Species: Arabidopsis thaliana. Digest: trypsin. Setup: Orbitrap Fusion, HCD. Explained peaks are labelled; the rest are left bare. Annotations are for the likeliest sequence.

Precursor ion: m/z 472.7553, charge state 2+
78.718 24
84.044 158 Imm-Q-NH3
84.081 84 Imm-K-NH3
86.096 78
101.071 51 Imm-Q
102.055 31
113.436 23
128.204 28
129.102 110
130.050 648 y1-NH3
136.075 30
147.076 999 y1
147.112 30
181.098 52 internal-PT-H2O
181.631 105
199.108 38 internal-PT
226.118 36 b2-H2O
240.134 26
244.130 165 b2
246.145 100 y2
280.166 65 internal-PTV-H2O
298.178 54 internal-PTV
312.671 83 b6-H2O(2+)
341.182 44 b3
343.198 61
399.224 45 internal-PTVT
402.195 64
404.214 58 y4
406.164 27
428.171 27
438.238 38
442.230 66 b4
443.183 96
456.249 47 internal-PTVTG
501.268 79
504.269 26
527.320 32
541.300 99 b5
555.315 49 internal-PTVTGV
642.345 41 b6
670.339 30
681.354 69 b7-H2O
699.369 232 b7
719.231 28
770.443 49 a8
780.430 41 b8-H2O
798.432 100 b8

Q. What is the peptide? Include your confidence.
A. KDPTVTGVQ (0.99)

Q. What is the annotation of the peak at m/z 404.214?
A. It is y4 at m/z 404.214: the last 4 residues (TGVQ), charge 1+.